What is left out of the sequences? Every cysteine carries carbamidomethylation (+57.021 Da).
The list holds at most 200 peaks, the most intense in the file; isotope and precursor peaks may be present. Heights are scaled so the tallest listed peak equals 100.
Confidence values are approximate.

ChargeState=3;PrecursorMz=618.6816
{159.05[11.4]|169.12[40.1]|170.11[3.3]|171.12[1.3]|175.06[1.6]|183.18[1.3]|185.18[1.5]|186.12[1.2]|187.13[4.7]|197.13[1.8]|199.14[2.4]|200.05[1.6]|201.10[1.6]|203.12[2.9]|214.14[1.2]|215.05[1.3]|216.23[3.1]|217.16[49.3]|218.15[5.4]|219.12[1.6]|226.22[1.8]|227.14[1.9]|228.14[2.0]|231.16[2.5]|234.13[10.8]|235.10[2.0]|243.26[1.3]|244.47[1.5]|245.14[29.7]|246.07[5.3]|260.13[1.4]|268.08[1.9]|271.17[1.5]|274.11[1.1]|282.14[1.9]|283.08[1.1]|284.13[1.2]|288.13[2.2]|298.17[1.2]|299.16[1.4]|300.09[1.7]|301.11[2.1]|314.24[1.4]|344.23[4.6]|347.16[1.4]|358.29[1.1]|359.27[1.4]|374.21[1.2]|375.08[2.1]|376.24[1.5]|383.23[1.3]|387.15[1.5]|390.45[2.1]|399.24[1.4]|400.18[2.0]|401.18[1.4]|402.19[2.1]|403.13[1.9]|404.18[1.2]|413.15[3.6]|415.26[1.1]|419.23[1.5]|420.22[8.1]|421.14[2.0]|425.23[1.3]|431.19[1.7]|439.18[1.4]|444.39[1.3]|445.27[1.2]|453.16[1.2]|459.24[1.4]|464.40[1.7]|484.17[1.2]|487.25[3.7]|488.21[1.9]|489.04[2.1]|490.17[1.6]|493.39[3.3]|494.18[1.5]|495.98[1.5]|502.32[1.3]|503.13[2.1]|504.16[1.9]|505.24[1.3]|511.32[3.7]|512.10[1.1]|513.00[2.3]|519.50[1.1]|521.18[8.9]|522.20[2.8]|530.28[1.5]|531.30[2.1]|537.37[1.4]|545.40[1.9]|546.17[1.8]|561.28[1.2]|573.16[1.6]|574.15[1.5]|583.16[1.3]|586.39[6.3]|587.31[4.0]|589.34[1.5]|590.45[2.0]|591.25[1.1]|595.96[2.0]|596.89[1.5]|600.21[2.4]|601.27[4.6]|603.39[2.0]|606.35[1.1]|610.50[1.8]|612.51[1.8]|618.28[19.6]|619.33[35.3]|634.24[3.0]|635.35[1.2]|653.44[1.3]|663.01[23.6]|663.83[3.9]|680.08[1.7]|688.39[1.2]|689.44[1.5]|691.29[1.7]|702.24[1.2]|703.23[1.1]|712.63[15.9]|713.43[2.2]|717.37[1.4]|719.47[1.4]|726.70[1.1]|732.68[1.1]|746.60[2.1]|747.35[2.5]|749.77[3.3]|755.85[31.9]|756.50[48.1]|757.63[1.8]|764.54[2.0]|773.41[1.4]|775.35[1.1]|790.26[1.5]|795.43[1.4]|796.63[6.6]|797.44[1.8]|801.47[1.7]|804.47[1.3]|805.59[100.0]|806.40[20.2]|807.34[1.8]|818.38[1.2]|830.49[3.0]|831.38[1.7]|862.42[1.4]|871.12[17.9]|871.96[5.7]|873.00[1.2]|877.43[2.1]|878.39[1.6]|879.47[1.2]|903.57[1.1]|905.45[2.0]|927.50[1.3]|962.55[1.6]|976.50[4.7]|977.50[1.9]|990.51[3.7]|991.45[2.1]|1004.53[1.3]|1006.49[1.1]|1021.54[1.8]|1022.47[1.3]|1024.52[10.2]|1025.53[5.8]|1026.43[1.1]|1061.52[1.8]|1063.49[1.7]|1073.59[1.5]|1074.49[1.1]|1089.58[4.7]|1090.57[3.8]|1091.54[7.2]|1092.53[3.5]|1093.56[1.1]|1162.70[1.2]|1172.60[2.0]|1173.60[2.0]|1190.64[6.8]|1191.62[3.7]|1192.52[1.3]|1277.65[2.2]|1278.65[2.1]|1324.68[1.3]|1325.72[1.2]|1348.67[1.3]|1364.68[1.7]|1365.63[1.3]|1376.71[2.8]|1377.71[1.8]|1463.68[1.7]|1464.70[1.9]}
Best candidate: LMVSVSGRPPPVITWSK, probability 0.99
Elemental formula: C85H140N22O22S | Precursor mass error: -0.2 ppm | Matched intensity: 39% | Species: Homo sapiens | Order taken from the database: S6-V12, S16-K17
Fragment annotation:
805.59  y15(2+)
217.16  a2
755.85  y14(2+)
245.14  b2
663.01  y12(2+)
871.12  y16(2+)
712.63  y13(2+)
159.05  imm(W)
234.13  y2
1024.52  y9 or b10
521.18  y4
420.22  y3
344.23  b3
634.24  y5
522.20  y4 M+1
402.19  y3-H2O
421.14  y3 M+1
635.35  y5 M+1

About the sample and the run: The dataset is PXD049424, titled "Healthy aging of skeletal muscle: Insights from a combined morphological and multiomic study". The sample was prepared from Homo sapiens. The sample: material: skeletal muscle biopsy; clinical group: healthy (no neuromuscular disorder); extract: whole tissue protein lysate, tryptic digest. Enzymatic digestion was performed using trypsin. The measurements used Orbitrap Fusion Lumos as the mass spectrometer and HCD for fragmentation. Fragment tolerance: 0.5 m/z.